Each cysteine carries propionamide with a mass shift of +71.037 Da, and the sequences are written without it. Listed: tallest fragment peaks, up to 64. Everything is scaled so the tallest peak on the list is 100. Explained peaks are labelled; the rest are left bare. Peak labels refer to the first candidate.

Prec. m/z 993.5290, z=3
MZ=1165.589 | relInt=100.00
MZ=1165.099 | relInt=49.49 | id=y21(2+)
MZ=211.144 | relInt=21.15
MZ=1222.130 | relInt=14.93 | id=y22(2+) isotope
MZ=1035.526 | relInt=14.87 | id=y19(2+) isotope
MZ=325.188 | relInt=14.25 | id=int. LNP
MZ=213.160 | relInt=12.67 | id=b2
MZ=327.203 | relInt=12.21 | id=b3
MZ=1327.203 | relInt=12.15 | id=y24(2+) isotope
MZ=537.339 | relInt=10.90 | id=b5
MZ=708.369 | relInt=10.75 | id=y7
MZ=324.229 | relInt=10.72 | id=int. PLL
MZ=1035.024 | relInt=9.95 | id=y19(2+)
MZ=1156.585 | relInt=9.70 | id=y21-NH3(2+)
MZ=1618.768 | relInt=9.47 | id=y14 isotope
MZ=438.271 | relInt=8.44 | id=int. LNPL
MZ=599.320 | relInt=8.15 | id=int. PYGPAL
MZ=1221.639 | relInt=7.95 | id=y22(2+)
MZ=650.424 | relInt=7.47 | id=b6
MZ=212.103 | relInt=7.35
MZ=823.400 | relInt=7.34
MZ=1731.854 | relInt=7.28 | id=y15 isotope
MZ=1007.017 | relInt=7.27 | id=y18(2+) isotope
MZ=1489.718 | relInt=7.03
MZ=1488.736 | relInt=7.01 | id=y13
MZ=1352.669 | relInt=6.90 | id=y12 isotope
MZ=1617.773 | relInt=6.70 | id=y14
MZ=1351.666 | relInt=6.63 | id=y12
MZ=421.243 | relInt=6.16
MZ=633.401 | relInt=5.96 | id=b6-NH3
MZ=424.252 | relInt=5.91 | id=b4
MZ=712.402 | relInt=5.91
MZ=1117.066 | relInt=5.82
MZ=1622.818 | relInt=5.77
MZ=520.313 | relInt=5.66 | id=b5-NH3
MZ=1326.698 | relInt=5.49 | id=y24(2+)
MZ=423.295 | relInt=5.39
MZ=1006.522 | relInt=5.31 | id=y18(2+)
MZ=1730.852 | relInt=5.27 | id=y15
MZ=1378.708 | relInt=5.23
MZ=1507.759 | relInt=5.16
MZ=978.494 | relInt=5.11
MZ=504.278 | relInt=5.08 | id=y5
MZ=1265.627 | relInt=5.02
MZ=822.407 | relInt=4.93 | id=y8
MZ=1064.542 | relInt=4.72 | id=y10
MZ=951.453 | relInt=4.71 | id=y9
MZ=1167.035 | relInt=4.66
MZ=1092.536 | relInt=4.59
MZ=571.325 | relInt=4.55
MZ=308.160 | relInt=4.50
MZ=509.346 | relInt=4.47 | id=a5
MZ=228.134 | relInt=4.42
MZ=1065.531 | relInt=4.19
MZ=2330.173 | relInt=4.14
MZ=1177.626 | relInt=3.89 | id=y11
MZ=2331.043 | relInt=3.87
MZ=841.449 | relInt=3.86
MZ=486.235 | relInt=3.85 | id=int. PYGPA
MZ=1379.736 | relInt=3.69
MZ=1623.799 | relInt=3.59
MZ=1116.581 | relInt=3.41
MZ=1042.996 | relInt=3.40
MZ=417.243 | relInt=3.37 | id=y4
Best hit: VLNPLLPYGPALIEHCLLENGFSGNVK
Match confidence: 99%
Modifications: only the fixed ones
Chemical formula: C137H216N34O38S
Share of listed intensity explained: 58%
Organism: Homo sapiens
Residues whose order the peaks leave open: V1-L2, P7-Y8, P10-L12, G21-F22, G24-K27

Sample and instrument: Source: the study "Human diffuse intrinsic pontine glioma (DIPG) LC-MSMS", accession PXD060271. The analysed material came from Homo sapiens. The study examines how H3.3K27M oncohistones drive CREB5/ID1 expression to sustain stem-like states in diffuse intrinsic pontine glioma (DIPG) cells, and how CREB5 works with the chromatin remodeler BRG1. This dataset is an anti-Flag immunoprecipitation mass spectrometry experiment in DIPG cells, comparing a Flag-tagged bait with an empty vector control. The peptides come from proteins digested with trypsin. Fragmentation: HCD; instrument: Q Exactive HF.